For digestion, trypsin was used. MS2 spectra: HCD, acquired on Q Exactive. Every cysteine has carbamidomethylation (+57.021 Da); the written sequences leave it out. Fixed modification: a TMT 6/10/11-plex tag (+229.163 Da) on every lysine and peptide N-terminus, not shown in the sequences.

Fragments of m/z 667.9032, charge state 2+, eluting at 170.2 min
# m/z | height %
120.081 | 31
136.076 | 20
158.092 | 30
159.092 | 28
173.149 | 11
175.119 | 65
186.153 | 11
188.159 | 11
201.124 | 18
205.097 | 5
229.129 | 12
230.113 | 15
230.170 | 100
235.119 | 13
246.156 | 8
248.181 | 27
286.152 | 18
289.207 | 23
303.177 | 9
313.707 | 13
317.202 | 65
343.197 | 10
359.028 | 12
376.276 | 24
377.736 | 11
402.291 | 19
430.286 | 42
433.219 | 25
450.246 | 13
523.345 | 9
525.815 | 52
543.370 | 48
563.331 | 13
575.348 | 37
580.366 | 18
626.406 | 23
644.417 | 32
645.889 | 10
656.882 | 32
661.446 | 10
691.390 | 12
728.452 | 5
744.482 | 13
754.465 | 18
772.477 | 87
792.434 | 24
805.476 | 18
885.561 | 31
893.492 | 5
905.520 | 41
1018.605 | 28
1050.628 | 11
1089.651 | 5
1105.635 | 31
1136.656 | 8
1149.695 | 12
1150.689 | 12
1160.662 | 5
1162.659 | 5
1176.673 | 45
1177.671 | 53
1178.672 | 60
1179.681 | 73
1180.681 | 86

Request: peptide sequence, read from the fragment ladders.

Precursor (2+) at m/z 667.9032: neutral mass 1333.792 Da.

With water plus a proton (19.018) as the starting point, the y ladder from the C-terminus reads:
y1 175.119: +156.101 = R
y2 246.156: +71.037 = A
y3 303.177: +57.021 = G
y4 450.246: +147.069 = F
y5 563.331: +113.085 = L/I
y6 691.390: +128.059 = Q
y7 792.434: +101.044 = T
y8 905.520: +113.086 = L/I
y9 1018.605: +113.085 = L/I
MH+ - last y ion: 316.19 = S with the terminal +229.16

Here is the b series, read from the N-terminus and starting from a proton (1.007):
b1 317.202: +316.195 = S with the terminal +229.16
b2 430.286: +113.084 = L/I
b3 543.370: +113.084 = L/I
b4 644.417: +101.047 = T
b5 772.477: +128.060 = Q
b6 885.561: +113.084 = L/I
b8 1089.651: +204.090 = maybe F + G; order not shown
Last b ion to whole peptide (MH+, less water): 227.14 = maybe A + R, or L/I + N, or Q + V; order not shown

Record: peptide SILTQIFGAR, matched; mass 1333.792 Da, calculated. The masses do not tell L from I, so that choice is not read from the ladders.

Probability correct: 99%
Explained peaks: 175.119 y1; 246.156 y2; 303.177 y3; 450.246 y4; 563.331 y5; 691.390 y6; 792.434 y7; 905.520 y8; 1018.605 y9; 317.202 b1; 430.286 b2; 543.370 b3; 644.417 b4; 772.477 b5; 885.561 b6; 1089.651 b8; 158.092 y1-NH3; 229.129 y2-NH3; 286.152 y3-NH3; 433.219 y4-NH3; 626.406 b4-H2O; 754.465 b5-H2O; 289.207 a1; 402.291 a2; 744.482 a5; 205.097 int. FG; 230.113 int. TQ; 343.197 int. LTQ; 120.081 F immonium; 230.170 tag ion